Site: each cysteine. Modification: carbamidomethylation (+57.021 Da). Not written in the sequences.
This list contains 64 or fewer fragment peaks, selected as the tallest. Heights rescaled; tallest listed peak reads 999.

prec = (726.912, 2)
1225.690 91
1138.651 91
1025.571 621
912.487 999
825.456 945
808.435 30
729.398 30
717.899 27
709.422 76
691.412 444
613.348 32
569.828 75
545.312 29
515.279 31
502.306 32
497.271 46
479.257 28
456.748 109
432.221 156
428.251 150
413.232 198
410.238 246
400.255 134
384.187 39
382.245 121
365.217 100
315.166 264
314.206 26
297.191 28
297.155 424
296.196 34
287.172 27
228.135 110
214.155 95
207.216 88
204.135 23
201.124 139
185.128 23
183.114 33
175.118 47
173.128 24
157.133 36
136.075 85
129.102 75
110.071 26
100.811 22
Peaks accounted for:
175.118: y1 +R
502.306: y4 +KQA
825.456: y7 +PPE
413.232: y7++
912.487: y8 +S
456.748: y8++
1025.571: y9 +I
1138.651: y10 +I
569.828: y10++
1225.690: y11 +S
613.348: y11++
228.135: b3 +GGL
315.166: b4 +S
428.251: b5 +I
808.435: y7-NH3
297.155: b4-H2O
410.238: b5-H2O
287.172: a4
400.255: a5
717.899: precursor-H2O++
173.128: internal-LS-CO
183.114: internal-LS-H2O
201.124: internal-LS
296.196: internal-LSI-H2O
314.206: internal-LSI
Possible sequences:
1) GGLSIISPPEKQAR (prob. 99%)
Theoretical neutral mass: 1451.8096 Da | Matched intensity: 75% | Cleavages seen: 7 of 13 | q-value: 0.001 | Observed mass: 1451.809 Da

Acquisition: Proteins were cut into peptides with trypsin. Which instrument and fragmentation? Q Exactive HF and HCD.